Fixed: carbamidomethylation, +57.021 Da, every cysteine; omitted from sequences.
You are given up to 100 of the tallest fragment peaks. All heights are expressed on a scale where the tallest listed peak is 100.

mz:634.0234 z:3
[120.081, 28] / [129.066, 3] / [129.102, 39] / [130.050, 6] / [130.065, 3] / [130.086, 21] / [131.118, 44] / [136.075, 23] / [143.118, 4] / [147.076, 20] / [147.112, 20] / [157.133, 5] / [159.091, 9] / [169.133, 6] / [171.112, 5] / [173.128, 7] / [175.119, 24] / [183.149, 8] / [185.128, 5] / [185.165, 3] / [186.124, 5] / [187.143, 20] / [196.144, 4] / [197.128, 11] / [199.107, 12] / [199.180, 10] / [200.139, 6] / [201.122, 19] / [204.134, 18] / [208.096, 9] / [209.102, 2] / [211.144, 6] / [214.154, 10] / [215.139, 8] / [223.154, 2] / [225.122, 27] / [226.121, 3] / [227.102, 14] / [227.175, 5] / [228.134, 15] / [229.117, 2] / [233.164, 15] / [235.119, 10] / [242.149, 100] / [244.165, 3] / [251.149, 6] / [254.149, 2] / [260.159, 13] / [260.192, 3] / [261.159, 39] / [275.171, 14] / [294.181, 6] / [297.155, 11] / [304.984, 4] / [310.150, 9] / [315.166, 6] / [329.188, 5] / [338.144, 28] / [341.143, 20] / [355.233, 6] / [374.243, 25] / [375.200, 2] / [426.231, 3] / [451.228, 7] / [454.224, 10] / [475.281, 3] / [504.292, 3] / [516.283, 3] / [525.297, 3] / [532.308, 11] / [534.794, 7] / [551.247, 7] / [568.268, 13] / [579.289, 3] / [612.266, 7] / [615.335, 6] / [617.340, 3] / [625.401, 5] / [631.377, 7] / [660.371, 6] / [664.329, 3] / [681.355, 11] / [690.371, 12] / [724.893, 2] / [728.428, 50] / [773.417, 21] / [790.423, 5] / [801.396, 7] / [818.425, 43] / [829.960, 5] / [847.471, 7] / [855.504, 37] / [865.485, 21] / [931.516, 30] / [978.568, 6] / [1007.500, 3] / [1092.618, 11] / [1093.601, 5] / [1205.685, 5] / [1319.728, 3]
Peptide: LQLPENLNIHPVGSLAGK
P(correct): 99%
Modified residues: none
Chemical formula: C85H142N24O25
Monoisotopic mass: 1899.0578 Da
Matched intensity: 38%
Taxon: Mus musculus
Residues whose order the peaks leave open: L1-Q2, S14-L15
Annotation:
y1 147.112
y2 204.134
y3 275.171
y5 475.281
y6 532.308
y7 631.377
y8 728.428
y9 865.485
y10 978.568
y11 1092.618
y12 1205.685
y13 1319.728
y13++ 660.371
y14++ 724.893
y15++ 773.417
y16++ 829.960
b2 242.149
b3 355.233
y1-H2O 129.102
y1-NH3 130.086
y2-H2O 186.124
y9-H2O 847.471
b2-NH3 225.122
a2 214.154
int(PVG) 254.149
int(PEN) 341.143
int(PENLN) 568.268
int(PENLNI) 681.355

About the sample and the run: The analysed material came from Mus musculus. Conditions of this sample: material: male germ cells; fraction: fraction 5. The sample was digested using trypsin. Measured on Q Exactive HF (HCD).